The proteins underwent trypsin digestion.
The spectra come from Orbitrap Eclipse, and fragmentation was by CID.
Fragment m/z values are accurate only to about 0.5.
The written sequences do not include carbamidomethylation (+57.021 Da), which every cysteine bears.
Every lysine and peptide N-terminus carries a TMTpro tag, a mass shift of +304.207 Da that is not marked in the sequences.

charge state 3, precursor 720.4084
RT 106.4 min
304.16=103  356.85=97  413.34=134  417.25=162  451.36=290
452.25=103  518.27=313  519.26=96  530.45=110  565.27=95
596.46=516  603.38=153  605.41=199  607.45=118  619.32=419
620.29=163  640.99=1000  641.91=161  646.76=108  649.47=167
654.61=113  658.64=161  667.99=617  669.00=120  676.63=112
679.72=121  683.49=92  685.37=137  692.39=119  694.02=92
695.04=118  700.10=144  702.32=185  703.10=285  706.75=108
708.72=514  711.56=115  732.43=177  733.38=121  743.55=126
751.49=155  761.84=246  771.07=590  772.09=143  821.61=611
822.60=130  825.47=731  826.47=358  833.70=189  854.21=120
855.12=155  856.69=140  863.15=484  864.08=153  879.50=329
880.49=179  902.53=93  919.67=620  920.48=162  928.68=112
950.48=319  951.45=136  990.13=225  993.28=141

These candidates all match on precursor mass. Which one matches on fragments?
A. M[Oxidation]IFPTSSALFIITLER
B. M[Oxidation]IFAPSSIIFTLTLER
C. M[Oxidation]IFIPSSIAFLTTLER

Answer: C (M[Oxidation]IFIPSSIAFLTTLER). Looking at matched b and y ions, we get 6 for A, 10 for B and 12 for C.

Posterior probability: 0.99
Identified fragments: 304.16 [y2]; 417.25 [y3]; 518.27 [y4]; 519.26 [y4 M+1]; 565.27 [b2]; 596.46 [b8-H2O(2+)]; 605.41 [b8(2+)]; 619.32 [y5]; 620.29 [y5 M+1]; 640.99 [b9(2+)]; 667.99 [y12(2+)]; 732.43 [y6]; 771.07 [b11(2+)]; 821.61 [b12(2+)]; 825.47 [b4]; 826.47 [b4 M+1]; 863.15 [b13-H2O(2+)]; 879.50 [y7]; 880.49 [y7 M+1]; 919.67 [b14-H2O(2+)]; 928.68 [b14(2+)]; 950.48 [y8]; 951.45 [y8 M+1]; 993.28 [b15(2+)]